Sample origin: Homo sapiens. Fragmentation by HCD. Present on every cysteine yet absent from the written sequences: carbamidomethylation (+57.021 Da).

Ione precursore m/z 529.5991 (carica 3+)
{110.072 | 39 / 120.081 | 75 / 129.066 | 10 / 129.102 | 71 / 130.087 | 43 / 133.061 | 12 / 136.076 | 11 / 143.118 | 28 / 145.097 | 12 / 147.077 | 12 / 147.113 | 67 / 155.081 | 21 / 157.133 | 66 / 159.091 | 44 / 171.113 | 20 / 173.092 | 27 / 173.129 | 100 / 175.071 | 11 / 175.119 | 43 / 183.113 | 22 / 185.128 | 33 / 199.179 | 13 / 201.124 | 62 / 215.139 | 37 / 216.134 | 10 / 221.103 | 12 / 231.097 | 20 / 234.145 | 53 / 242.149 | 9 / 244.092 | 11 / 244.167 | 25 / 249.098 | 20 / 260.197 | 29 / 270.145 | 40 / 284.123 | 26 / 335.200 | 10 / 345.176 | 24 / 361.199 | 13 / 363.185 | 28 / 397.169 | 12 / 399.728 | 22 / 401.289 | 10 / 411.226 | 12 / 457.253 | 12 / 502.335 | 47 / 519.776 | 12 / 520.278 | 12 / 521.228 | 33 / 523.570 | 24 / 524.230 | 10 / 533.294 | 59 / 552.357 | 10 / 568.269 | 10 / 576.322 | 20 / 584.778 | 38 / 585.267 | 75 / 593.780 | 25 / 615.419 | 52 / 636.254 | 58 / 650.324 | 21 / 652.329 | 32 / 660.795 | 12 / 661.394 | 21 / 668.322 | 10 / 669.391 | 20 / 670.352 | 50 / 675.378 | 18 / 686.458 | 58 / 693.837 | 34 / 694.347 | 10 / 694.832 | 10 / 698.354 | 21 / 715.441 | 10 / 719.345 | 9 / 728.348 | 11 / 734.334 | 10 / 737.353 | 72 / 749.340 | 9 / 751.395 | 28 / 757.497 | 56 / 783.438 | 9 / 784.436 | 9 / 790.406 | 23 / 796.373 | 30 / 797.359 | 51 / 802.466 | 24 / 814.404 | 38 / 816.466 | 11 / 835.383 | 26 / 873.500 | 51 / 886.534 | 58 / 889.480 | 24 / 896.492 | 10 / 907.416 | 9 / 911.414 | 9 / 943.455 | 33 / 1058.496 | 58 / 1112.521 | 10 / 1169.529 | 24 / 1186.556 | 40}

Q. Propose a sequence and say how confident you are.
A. ISSLQDCLHGIESK
Certainty: firm, 99%

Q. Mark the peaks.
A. 110.072 -> imm(H), 129.102 -> y1-H2O, 130.087 -> y1-NH3, 143.118 -> internal GI-CO, 147.077 -> internal SS-CO, 147.113 -> y1, 171.113 -> internal GI, 173.092 -> y3-H2O^2, 173.129 -> a2, 175.071 -> internal SS, 183.113 -> b2-H2O, 201.124 -> b2, 216.134 -> y2-H2O, 234.145 -> y2, 242.149 -> internal LQ, 244.092 -> internal QD, 270.145 -> b3-H2O, 345.176 -> y3-H2O, 363.185 -> y3, 533.294 -> y5, 584.778 -> y10-H2O^2, 585.267 -> y10-NH3^2, 593.780 -> y10^2, 650.324 -> y11^2, 668.322 -> b12-H2O^2, 670.352 -> y6, 693.837 -> y12^2, 728.348 -> y13-H2O^2, 737.353 -> y13^2, 783.438 -> y7, 784.436 -> y7 iso1, 1058.496 -> y9, 1169.529 -> y10-NH3, 1186.556 -> y10

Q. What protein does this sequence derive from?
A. Cleavage and polyadenylation specificity factor subunit 6 (CPSF6, Q16630), residues 470 to 483.

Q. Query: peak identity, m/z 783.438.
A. m/z 783.438 is assigned as y7, that is, the last 7 residues (LHGIESK), charge 1+.